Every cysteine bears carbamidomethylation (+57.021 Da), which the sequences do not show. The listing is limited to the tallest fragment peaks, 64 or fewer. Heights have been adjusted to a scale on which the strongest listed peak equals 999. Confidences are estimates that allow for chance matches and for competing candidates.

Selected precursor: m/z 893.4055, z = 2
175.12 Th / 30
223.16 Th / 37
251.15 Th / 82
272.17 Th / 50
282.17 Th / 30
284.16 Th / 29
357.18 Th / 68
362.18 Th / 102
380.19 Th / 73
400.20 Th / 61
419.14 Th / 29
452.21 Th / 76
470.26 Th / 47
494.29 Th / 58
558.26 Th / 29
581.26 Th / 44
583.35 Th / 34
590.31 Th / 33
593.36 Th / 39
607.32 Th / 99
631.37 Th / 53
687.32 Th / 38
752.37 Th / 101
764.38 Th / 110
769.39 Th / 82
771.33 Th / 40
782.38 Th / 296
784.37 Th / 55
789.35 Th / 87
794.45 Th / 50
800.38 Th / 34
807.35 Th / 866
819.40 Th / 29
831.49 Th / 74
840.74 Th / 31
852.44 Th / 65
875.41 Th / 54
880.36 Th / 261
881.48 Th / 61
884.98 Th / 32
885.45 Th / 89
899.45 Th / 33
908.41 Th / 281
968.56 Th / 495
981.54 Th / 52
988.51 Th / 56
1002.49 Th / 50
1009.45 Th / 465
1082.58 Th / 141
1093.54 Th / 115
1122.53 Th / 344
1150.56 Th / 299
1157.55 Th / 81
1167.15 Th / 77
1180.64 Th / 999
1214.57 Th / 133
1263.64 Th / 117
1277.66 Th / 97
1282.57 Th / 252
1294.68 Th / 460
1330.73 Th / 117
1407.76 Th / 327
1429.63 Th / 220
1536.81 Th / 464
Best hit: VEQFCITTPEESW(diox)K
Posterior probability: 0.85
PTMs: dioxidation on W13
Precursor mass error: +2.1 ppm
Intensity explained: 29%
Taxon: Toxoplasma gondii
Neutral mass: 1784.796 Da
Order not fixed by the main ion series: V1-Q3, P9-E10, S12-K14
Matched peaks: 452.21 [y3 +SW(diox)K] | 581.26 [y4 +E] | 807.35 [y6 +PE] | 908.41 [y7 +T] | 1009.45 [y8 +T] | 1122.53 [y9 +I] | 1282.57 [y10 +C] | 1429.63 [y11 +F] | 357.18 [b3 +VEQ] | 789.35 [y6-H2O]

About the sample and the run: Organisms in this study: Homo sapiens and Toxoplasma gondii RH. Conditions of this sample: strain: RH AP2XII-1 mAID / AP2XI-2 mAID; material: infected human foreskin fibroblast cells; genotype: AP2XII-1 and AP2XI-2 conditional double knockdown (auxin-inducible degron); treatment: indole-3-acetic acid (AP2 depletion); time: 48 h; medium: DMEM with 10% fetal bovine serum. Digestion of the proteins employed trypsin. These spectra were measured on Q Exactive HF.